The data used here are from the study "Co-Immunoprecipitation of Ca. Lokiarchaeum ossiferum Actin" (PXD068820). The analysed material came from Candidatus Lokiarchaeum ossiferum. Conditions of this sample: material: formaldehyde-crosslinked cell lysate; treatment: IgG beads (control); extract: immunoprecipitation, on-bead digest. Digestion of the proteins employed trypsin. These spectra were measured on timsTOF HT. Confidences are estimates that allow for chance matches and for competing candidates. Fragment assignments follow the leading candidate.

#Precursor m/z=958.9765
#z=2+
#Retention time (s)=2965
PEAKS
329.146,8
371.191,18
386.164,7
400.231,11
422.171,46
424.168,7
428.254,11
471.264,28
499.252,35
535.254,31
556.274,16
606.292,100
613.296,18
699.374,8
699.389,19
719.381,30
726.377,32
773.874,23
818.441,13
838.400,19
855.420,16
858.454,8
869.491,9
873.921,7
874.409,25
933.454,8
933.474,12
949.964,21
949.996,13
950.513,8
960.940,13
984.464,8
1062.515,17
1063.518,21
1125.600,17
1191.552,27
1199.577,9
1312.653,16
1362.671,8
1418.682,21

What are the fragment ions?
422.171 -> y(3) +C[+57.0215]DK; 535.254 -> y(4) +L; 606.292 -> y(5) +A; 719.381 -> y(6) +I; 818.441 -> y(7) +V; 933.474 -> y(8) +D; 1062.515 -> y(9) +E; 1191.552 -> y(10) +E; 1418.682 -> y(13) +GGL; 773.874 -> y(14)^2+ +Q; 838.400 -> y(15)^2+ +E; 873.921 -> y(16)^2+ +A; 371.191 -> b(4); 499.252 -> b(5) +Q; 556.274 -> b(6) +G; 613.296 -> b(7) +G; 726.377 -> b(8) +L; 855.420 -> b(9) +E; 984.464 -> b(10) +E; 949.964 -> parent-H2O^2+; 329.146 -> internal-AEQ; 386.164 -> internal-AEQG; 1063.518 -> y(9) iso1

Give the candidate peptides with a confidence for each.
GIAEQGGLEEDVIALC[+57.0215]DK
Match probability: 0.99

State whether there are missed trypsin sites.
There are none.

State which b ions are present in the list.
b4, b5, b6, b7, b8, b9 and b10.

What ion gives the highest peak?
m/z 606.292 is labelled y(5), which refers to the last 5 residues (ALCDK), charge 1+.

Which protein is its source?
K(+)-insensitive pyrophosphate-energized proton pump (hppA, A0ABY6HLR5), residues 456 to 473.